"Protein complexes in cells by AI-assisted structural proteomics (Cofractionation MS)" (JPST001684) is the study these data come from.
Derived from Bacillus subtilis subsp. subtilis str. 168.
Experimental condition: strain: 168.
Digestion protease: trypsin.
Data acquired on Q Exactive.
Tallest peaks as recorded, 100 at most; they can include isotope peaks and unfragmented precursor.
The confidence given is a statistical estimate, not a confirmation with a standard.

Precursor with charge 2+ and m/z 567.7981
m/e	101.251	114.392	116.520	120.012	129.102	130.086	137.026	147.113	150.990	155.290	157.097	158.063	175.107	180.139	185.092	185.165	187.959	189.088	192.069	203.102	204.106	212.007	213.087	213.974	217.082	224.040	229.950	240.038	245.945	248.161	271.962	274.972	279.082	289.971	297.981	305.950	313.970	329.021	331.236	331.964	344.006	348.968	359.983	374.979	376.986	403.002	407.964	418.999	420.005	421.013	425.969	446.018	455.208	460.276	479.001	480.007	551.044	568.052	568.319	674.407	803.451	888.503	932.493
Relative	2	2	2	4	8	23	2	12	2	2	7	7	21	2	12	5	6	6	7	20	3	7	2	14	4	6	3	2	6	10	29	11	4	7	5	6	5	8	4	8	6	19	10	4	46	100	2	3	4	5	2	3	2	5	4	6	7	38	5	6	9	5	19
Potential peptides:
- TTEETIEAIK	0.99
Bond coverage: 6 of 9 | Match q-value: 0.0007 | Protein: Teichoic acid poly(glycerol phosphate) polymerase (tagF, P13485) | Residues: 697-706 | Measured neutral mass: 1133.582 Da | Order not shown by the fragments: T5-I6, A8-I9
Annotated peaks: 147.113 = y1; 331.236 = y3; 460.276 = y4; 674.407 = y6; 803.451 = y7; 932.493 = y8; 203.102 = b2; 129.102 = y1-H2O; 130.086 = y1-NH3; 185.092 = b2-H2O; 175.107 = a2; 204.106 = b2 isotope